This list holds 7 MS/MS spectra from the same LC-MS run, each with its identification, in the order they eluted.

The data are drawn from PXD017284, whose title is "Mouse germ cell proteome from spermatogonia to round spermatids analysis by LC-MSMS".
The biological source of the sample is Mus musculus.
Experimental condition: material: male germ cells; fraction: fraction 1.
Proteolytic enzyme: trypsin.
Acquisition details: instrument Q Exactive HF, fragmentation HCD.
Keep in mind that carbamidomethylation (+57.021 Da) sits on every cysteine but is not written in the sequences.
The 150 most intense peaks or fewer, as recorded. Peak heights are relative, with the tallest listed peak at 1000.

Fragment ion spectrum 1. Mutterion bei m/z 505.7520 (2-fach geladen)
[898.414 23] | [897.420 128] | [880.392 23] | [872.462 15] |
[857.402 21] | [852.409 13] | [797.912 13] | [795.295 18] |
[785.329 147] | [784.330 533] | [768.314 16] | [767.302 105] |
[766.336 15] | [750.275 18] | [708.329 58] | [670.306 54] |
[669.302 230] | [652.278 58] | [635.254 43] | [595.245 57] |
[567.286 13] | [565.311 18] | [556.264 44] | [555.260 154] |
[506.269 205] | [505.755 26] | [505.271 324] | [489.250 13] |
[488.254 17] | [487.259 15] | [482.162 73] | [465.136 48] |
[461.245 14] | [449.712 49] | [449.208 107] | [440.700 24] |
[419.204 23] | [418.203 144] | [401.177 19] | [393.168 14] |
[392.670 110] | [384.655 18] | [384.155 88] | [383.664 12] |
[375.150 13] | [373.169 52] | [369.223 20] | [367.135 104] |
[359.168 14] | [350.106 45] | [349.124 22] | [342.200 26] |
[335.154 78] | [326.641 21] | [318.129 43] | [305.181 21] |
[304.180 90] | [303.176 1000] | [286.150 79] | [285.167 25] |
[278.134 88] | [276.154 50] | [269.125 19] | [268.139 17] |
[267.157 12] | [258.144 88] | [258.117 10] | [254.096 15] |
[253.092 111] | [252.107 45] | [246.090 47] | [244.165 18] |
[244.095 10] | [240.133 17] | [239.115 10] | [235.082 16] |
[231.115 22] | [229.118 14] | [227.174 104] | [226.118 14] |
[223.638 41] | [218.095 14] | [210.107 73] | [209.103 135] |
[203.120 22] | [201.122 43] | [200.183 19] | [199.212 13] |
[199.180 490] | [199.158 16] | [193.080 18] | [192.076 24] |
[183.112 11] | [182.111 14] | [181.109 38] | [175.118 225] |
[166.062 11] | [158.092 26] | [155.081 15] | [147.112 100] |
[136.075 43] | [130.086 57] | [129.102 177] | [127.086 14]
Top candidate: LLDNHDQR
Confidence: firm
Chemical formula: C41H67N15O15
Precursor neutral mass: 1009.489 Da
Peak annotations:
303.176,y2
784.330,y6
199.180,a2
669.302,y5
175.118,y1
555.260,y4
785.329,y6 isotope
418.203,y3
897.420,y7
253.092,int HD
392.670,y6++
449.208,y7++
767.302,y6-NH3
227.174,b2
367.135,int DNH
304.180,y2 isotope
384.155,y6-NH3++
278.134,y4++
286.150,y2-NH3
335.154,y5++
482.162,int DNHD
708.329,b6
652.278,y5-NH3
670.306,y5 isotope
449.712,y7++ isotope
252.107,int NH
556.264,y4 isotope
201.122,int LD-CO
505.755,precursor++
342.200,b3
158.092,y1-NH3
285.167,y2-H2O
440.700,y7-NH3++
880.392,y7-NH3
419.204,y3 isotope
305.181,y2 2nd isotope
326.641,y5-NH3++
269.125,y4-H2O++
200.183,a2 isotope
401.177,y3-NH3
384.655,y6-NH3++ isotope
254.096,int HD isotope
229.118,int LD
393.168,y6++ isotope
383.664,y6-H2O++

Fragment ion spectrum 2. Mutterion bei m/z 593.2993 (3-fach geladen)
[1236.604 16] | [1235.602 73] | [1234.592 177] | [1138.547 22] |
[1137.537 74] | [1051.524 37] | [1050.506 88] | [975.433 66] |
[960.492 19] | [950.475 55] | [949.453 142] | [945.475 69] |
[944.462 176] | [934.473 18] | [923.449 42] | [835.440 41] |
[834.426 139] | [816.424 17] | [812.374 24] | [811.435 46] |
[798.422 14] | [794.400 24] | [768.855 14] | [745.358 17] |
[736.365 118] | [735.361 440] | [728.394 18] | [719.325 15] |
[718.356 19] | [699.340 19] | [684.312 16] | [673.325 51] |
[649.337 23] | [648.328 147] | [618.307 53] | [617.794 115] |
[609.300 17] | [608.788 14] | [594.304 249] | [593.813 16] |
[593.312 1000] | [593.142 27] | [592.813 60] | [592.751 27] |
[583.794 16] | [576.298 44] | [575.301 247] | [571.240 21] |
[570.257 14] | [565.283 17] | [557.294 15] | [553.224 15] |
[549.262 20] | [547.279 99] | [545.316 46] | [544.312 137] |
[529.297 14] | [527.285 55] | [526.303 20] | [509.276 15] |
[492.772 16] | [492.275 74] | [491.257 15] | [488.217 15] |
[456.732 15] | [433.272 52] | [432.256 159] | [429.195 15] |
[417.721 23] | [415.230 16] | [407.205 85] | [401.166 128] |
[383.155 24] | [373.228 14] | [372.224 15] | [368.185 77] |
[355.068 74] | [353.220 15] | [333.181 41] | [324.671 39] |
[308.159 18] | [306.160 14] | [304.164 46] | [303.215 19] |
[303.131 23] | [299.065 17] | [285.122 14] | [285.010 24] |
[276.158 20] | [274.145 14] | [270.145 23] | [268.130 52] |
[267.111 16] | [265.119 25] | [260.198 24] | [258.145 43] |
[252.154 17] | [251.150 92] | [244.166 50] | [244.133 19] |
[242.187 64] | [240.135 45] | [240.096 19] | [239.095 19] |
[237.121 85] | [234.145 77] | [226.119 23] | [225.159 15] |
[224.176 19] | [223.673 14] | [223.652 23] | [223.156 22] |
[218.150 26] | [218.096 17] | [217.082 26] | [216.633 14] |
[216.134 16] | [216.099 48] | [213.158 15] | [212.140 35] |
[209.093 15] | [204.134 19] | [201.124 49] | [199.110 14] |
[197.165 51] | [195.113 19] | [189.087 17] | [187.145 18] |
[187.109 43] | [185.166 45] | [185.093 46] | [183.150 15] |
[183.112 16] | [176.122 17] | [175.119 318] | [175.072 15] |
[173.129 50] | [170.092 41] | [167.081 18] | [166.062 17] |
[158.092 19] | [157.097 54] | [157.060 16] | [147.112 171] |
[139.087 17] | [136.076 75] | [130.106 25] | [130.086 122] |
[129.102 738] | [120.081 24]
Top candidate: KLSSQPSTDVSTDKER
Confidence: firm
Chemical formula: C72H124N22O30
Precursor neutral mass: 1776.876 Da
Peak annotations:
735.361,y6
175.119,y1
1234.592,y11
944.462,b9
432.256,y3
648.328,y5
949.453,y8
834.426,y7
544.312,b5
401.166,int PSTD
736.365,y6 isotope
617.794,y11++
547.279,y4
1050.506,y9
368.185,y6++
1137.537,y10
1235.602,y11 isotope
242.187,b2
527.285,b5-NH3
157.097,int PS-CO
673.325,y12-NH3++
173.129,int LS-CO
201.124,int LS
216.099,int SQ
185.093,int PS
304.164,y2
811.435,b8-H2O
545.316,b5 isotope
240.135,int KE-H2O
187.109,int VS
258.145,int KE
324.671,y5++
217.082,int TD
649.337,y5 isotope
303.131,int SSQ
226.119,int QP
417.721,y7++
1138.547,y10 isotope
526.303,b5-H2O
158.092,y1-NH3
224.176,b2-H2O
728.394,b7
167.081,int PS-H2O
816.424,y7-H2O
189.087,int ST
176.122,y1 isotope
183.112,int LS-H2O
415.230,b8++
1236.604,y11 2nd isotope
157.060,int SS-H2O
225.159,b2-NH3
175.072,int SS
608.788,y11-H2O++
274.145,y4++
768.855,y14++
285.122,int SSQ-H2O

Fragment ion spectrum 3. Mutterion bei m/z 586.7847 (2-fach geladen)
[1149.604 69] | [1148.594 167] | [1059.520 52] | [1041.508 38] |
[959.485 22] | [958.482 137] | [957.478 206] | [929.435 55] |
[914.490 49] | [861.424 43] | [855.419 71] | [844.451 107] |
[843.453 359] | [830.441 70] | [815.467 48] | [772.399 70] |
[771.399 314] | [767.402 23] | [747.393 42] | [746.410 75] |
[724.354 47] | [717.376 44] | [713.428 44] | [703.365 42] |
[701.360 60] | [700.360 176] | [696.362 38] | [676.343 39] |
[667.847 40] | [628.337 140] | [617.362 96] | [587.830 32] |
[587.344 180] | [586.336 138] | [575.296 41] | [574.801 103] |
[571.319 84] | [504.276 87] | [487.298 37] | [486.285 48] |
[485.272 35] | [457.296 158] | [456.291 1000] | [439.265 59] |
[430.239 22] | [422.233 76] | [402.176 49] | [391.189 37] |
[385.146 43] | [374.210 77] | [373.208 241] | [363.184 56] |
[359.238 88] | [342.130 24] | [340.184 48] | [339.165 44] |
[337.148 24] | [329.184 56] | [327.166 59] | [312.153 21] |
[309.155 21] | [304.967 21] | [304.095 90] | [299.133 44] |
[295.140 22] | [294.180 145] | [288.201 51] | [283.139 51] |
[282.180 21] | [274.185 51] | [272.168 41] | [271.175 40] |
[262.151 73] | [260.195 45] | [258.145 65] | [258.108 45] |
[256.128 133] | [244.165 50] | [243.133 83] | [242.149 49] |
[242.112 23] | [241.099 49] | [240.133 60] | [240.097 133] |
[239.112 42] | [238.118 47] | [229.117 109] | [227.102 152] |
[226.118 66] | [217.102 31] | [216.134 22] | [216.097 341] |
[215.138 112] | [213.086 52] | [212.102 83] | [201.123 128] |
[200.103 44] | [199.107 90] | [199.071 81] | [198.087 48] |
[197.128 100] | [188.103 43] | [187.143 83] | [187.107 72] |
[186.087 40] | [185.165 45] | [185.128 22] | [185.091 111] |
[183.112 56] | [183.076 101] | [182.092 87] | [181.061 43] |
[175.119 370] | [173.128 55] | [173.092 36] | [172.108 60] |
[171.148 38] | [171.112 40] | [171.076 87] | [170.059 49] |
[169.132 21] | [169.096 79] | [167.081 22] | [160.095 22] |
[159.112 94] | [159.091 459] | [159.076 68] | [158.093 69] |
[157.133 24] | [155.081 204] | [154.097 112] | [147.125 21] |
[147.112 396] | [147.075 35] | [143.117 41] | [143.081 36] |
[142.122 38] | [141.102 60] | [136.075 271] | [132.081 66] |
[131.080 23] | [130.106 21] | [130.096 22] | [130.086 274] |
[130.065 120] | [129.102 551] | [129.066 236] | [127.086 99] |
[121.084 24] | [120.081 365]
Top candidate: TNWAEDPALR
Confidence: firm
Chemical formula: C51H77N15O17
Precursor neutral mass: 1171.555 Da
Peak annotations:
456.291,y4
159.091,Imm-W
175.119,y1
216.097,b2
771.399,y7
957.478,y8
700.360,y6
457.296,y4 isotope
958.482,y8 isotope
359.238,y3
571.319,y5
199.071,b2-NH3
772.399,y7 isotope
158.093,y1-NH3
701.360,y6 isotope
439.265,y4-NH3
288.201,y2
402.176,b3
198.087,b2-H2O
385.146,b3-NH3
188.103,a2
271.175,y2-NH3
217.102,b2 isotope
342.130,int EDP
160.095,Imm-W isotope
959.485,y8 2nd isotope
282.180,int PAL

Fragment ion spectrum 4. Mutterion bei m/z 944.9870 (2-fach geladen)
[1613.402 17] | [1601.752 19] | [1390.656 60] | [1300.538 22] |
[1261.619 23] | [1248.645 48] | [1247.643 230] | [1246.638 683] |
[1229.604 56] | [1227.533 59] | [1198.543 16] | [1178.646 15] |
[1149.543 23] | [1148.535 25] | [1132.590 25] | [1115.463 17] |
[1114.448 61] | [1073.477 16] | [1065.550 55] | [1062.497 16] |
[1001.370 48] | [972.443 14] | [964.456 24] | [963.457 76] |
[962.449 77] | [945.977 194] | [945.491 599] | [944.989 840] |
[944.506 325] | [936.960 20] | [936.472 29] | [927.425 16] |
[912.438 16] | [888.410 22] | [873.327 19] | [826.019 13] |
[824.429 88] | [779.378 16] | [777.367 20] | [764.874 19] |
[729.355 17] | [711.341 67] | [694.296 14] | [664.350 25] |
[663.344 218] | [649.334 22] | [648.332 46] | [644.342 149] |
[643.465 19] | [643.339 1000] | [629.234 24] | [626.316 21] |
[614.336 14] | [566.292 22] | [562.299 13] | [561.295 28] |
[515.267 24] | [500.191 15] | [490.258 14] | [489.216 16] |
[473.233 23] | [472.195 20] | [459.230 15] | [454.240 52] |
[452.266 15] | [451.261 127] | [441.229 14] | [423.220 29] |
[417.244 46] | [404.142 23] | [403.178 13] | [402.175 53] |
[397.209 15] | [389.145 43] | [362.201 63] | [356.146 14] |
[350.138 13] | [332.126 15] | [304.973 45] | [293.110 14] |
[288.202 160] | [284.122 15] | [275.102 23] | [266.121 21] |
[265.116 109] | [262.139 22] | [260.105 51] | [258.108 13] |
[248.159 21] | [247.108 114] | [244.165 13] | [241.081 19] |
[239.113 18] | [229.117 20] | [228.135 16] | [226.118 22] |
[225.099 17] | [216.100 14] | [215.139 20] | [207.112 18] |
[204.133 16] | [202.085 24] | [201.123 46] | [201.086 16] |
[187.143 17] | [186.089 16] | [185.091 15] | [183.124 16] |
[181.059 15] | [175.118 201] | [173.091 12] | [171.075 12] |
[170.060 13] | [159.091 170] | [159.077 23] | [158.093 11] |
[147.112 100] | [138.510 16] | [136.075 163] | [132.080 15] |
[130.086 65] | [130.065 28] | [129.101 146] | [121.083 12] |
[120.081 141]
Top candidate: RAPEQELPPLDPEEIR
Confidence: good
Chemical formula: C82H133N23O28
Precursor neutral mass: 1887.959 Da
Peak annotations:
643.339,y5
944.989,precursor++
1246.638,b11
945.491,precursor++ isotope
1247.643,b11 isotope
663.344,b12-H2O++
175.118,y1
288.202,y2
644.342,y5 isotope
824.429,b7
711.341,b6
1229.604,b11-NH3
1065.550,y9
454.240,b4
1248.645,b11 2nd isotope
417.244,y3
201.123,int LD-CO
936.472,precursor-NH3++
423.220,int PPLD
626.316,y5-NH3
229.117,int LD
1178.646,y10
356.146,int PEE
258.108,int EQ
158.093,y1-NH3

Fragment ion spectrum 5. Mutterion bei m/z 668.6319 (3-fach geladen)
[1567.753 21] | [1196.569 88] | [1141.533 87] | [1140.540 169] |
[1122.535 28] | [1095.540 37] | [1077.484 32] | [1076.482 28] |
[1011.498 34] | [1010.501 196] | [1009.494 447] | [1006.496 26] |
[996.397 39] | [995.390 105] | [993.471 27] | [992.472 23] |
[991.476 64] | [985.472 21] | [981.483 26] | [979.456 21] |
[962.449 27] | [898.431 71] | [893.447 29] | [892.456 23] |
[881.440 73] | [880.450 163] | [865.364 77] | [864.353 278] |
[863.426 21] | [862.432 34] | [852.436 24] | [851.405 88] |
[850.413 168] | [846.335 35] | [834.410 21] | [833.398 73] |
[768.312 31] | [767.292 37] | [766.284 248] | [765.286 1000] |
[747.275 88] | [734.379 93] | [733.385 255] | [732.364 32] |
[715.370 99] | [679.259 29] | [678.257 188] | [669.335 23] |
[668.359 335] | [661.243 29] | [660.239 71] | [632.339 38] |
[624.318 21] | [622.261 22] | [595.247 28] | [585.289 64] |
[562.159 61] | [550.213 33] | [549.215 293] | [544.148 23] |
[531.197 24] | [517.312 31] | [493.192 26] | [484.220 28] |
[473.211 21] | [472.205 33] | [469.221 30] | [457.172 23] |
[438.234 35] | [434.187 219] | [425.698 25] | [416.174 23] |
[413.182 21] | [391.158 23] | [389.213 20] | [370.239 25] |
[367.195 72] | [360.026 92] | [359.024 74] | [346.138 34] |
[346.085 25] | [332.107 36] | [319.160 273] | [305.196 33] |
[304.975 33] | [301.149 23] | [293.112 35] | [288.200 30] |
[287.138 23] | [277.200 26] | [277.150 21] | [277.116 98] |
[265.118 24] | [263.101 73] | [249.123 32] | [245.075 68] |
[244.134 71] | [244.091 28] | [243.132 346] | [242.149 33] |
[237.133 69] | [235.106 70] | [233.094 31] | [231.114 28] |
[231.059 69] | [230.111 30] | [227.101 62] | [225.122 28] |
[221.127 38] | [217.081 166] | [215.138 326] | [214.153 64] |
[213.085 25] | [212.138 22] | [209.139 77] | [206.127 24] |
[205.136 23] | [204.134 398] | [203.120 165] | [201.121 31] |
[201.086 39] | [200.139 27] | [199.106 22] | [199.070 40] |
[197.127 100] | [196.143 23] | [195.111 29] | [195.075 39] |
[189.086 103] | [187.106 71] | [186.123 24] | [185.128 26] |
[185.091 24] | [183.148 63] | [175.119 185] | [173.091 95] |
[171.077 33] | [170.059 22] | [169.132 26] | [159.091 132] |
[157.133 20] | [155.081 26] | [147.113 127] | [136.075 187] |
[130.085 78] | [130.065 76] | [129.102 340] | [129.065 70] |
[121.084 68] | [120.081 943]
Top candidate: KLQFDTFEMVSEDDDGK
Confidence: firm
Chemical formula: C86H130N20O33S
Precursor neutral mass: 2002.874 Da
Peak annotations:
765.286,y7
120.081,Imm-F
1009.494,b8
204.134,y2
129.102,y1-H2O
549.215,y5
864.353,y8
319.160,y3
733.385,b6
766.284,y7 isotope
434.187,y4
1010.501,b8 isotope
678.257,y6
1140.540,b9
217.081,int DT
203.120,int MV-CO
880.450,b7
147.113,y1
995.390,y9
189.086,int DT-CO
715.370,b6-H2O
277.116,int FE
747.275,y7-H2O
130.085,y1-NH3
263.101,int FD
367.195,b6++
660.239,y6-H2O
187.106,y2-NH3
235.106,int FD-CO
231.059,int DD
245.075,int ED
121.084,Imm-F isotope
991.476,b8-H2O
214.153,int LQ-CO
199.070,int DT-H2O
996.397,y9 isotope
632.339,b5
221.127,int TF-CO
767.292,y7 2nd isotope
332.107,int SED
846.335,y8-H2O
862.432,b7-H2O
1011.498,b8 2nd isotope
242.149,int LQ
249.123,int TF
517.312,b4
661.243,y6-H2O isotope
679.259,y6 isotope
1122.535,b9-H2O
231.114,int MV
993.471,b8-H2O 2nd isotope
493.192,int DTFE
370.239,b3
346.085,int DDD
186.123,y2-H2O
531.197,y5-H2O
301.149,y3-H2O
391.158,int QFD
205.136,y2 isotope
992.472,b8-H2O isotope
416.174,y4-H2O

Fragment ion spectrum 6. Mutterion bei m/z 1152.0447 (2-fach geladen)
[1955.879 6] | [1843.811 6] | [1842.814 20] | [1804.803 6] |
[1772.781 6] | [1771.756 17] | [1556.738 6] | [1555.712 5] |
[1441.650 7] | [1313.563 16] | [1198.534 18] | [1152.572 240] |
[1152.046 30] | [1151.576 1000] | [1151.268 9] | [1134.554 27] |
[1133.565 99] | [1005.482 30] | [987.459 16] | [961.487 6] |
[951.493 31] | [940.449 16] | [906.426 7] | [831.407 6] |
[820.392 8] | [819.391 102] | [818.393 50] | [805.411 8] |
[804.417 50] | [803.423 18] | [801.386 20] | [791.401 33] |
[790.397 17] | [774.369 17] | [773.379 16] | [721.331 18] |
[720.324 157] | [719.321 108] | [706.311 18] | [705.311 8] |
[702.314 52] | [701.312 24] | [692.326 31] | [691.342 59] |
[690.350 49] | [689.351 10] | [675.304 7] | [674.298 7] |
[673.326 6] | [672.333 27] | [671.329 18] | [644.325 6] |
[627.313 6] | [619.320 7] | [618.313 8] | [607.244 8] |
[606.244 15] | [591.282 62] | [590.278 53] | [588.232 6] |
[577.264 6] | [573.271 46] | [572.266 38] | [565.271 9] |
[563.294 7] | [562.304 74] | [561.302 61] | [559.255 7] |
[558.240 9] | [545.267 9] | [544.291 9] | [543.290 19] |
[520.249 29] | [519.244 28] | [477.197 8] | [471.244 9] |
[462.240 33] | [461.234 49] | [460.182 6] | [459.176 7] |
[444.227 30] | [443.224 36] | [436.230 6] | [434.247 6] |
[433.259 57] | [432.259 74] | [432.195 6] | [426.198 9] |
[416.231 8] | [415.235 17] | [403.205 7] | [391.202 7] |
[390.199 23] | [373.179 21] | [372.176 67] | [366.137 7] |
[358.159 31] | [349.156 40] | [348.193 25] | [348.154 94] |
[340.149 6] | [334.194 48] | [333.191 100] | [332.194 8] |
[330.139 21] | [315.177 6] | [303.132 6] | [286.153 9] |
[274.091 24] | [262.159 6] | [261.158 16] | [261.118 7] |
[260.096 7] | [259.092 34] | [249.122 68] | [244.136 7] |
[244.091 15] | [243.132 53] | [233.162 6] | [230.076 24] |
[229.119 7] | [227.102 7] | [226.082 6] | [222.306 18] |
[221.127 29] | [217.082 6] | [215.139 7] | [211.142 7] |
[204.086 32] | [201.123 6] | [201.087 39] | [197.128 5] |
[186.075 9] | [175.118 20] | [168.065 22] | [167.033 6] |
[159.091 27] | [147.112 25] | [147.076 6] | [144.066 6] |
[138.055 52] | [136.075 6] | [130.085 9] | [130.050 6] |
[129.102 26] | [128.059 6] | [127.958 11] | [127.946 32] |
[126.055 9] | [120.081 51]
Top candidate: TFVLADTNKDEEFVEEFNR
Confidence: good
Chemical formula: C102H151N25O36
Precursor neutral mass: 2302.075 Da
Peak annotations:
249.122,b2
120.081,Imm-F
1152.046,precursor++
221.127,a2
348.193,b3
1842.814,y15
175.118,y1
1198.534,y9
1771.756,y14
940.449,y7
1313.563,y10
565.271,y4
1441.650,y11
436.230,y3
673.326,b12-H2O++
1843.811,y15 isotope
1955.879,y16
1555.712,y12

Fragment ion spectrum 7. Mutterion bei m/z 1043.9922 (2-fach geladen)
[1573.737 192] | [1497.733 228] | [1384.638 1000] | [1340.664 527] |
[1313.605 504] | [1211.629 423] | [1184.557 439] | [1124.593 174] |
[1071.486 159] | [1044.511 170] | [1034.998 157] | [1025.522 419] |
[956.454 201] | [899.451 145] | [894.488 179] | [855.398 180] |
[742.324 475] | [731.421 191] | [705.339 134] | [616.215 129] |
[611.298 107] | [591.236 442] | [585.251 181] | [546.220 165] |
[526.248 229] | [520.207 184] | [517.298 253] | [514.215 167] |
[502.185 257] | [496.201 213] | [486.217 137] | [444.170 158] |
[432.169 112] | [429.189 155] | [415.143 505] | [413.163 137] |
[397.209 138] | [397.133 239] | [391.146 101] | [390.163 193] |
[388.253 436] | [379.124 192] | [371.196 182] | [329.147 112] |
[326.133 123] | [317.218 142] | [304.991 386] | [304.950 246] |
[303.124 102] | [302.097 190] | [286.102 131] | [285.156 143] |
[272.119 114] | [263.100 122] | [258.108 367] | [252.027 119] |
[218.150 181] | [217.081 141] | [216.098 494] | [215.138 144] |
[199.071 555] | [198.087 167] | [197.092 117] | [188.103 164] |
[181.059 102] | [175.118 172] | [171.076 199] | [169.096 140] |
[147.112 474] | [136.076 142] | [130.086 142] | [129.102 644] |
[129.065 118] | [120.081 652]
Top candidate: QSSESDIESVMYTIEAVAK
Confidence: firm
Chemical formula: C88H143N21O35S
Precursor neutral mass: 2085.970 Da
Peak annotations:
129.102,y1-H2O
199.071,b2-NH3
1340.664,y12
415.143,b4-NH3
216.098,b2
147.112,y1
388.253,y4
1211.629,y11
1025.522,y9
502.185,b5-NH3
517.298,y5
731.421,y7
218.150,y2
894.488,y8
1124.593,y10
198.087,b2-H2O
188.103,a2
1034.998,precursor-H2O++
130.086,y1-NH3
317.218,y3
136.076,Imm-Y
286.102,b3-NH3
616.215,b6-H2O
432.169,b4
303.124,b3
391.146,int SSES
Likely also present: AAFDDAIAELDTLSEESYK [z=2] - y3 397.209, y4 526.248, b6 591.236, y6 742.324, y8 956.454, y10 1184.557, y11 1313.605, y12 1384.638, y13 1497.733